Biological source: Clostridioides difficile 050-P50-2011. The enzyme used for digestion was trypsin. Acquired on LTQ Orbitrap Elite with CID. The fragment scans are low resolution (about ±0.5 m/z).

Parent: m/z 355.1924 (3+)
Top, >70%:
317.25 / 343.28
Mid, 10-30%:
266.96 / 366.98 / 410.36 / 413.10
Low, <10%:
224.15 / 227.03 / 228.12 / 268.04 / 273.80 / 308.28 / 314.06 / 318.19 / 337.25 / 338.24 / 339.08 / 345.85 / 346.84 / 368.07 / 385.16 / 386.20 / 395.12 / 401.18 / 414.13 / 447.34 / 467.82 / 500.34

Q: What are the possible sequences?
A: EDSVSVATKK [99%]

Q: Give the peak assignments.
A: 317.25 y(6)++, 410.36 y(8)++, 366.98 y(7)++, 413.10 b(4)-H2O, 273.80 y(5)++, 227.03 b(2)-H2O, 224.15 y(4)++, 314.06 b(3)-H2O, 414.13 b(4)-H2O M+1

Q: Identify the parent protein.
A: DUF4132 domain-containing protein (KRQ00_003468, A0A9P3WVS3), residues 680 to 689; it is shared, with other genes numbering 6.

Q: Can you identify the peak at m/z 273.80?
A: That's y(5)++ at m/z 273.80, in other words the last 5 residues (VATKK), charge 2+.

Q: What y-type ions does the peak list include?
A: y4, y5, y6, y7 and y8.